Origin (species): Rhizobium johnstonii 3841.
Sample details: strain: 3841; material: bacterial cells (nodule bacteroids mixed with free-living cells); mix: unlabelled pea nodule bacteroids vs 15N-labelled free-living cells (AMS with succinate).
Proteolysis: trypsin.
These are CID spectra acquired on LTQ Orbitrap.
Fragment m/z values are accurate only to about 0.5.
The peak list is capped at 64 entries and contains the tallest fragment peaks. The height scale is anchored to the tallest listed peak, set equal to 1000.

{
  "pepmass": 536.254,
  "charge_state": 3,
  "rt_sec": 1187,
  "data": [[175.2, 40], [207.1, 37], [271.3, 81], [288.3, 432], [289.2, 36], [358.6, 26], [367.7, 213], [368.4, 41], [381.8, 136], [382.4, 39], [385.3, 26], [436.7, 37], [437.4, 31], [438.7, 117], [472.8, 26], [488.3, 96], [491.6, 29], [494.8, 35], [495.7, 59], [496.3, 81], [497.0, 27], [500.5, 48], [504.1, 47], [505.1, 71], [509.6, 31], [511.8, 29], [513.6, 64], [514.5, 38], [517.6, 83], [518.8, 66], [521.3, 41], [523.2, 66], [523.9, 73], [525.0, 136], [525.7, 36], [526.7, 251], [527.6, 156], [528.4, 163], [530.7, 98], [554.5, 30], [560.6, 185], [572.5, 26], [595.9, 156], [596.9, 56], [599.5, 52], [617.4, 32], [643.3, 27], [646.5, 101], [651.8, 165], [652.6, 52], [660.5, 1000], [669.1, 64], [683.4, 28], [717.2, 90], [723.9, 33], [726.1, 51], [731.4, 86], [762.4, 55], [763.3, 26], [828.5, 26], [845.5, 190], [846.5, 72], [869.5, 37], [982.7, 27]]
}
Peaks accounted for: 175.2: y(1) +R, 288.3: y(2) +L, 488.3: y(4) +AE, 617.4: y(5) +E, 731.4: y(6) +N, 845.5: y(7) +N, 982.7: y(8) +H, 669.1: y(11)²⁺ +PC[+57.0215]P, 726.1: y(12)²⁺ +N, 271.3: b(2) +RN, 528.4: b(4) +PC[+57.0215], 762.4: b(6) +PH, 381.8: b(6)²⁺, 438.7: b(7)²⁺ +N, 560.6: b(9)²⁺ +NE, 595.9: b(10)²⁺ +A, 660.5: b(11)²⁺ +E, 599.5: y(5)-H2O, 717.2: b(12)²⁺ or y(12)-H2O²⁺, 530.7: precursor-H2O³⁺, 763.3: b(6) 13C, 846.5: y(7) 13C
Proposed peptide: RNPC[+57.0215]PHNNEAELR, probability 0.99
Modifications: carbamidomethylation on C4
Chemical formula: C64H103N25O22S
Monoisotopic mass: 1605.7430 Da
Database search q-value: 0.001